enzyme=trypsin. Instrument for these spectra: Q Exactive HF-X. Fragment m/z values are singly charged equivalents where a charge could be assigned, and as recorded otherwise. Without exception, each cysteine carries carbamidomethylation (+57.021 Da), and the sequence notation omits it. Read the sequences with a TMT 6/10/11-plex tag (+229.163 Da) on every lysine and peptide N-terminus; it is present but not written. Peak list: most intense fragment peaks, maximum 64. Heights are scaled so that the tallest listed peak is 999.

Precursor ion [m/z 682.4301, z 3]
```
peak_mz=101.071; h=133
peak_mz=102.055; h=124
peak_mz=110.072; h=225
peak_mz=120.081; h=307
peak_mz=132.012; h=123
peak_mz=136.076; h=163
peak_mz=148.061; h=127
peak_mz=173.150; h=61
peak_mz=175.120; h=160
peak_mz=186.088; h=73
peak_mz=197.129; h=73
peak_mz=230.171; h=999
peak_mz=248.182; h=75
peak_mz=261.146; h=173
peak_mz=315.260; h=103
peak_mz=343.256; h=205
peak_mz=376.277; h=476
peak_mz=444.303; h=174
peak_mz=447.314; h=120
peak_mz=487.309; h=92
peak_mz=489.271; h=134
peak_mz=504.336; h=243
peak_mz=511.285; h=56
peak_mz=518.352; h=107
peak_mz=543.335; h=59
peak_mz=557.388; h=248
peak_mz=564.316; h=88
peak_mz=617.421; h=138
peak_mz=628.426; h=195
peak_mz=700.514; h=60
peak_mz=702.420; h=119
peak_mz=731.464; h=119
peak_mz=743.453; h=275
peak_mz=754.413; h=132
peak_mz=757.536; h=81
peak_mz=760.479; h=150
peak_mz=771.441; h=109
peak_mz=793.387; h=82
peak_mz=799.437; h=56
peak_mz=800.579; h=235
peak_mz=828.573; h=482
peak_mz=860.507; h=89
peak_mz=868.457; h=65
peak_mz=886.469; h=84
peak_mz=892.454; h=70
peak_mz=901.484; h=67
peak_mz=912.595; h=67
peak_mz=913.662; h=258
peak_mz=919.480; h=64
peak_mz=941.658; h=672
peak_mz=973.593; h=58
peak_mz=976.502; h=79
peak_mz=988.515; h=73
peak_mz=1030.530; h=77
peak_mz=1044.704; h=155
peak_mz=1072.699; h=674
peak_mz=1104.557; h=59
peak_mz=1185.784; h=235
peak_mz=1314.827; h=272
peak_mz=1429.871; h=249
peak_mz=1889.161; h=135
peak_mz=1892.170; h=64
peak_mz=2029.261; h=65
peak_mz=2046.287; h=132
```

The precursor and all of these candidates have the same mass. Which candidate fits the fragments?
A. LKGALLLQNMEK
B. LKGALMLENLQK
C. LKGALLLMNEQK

Candidate B: LKGALMLENLQK.

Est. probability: 99%
Fragment ions: 376.277 y1 +K | 504.336 y2 +Q | 617.421 y3 +L | 731.464 y4 +N | 860.507 y5 +E | 973.593 y6 +L | 343.256 b1 +L | 700.514 b2 +K | 757.536 b3 +G | 828.573 b4 +A | 941.658 b5 +L | 1072.699 b6 +M | 1185.784 b7 +L | 1314.827 b8 +E | 487.309 y2-NH3 | 315.260 a1 | 800.579 a4 | 913.662 a5 | 1044.704 a6 | 101.071 imm. Q | 102.055 imm. E | 230.171 whole tag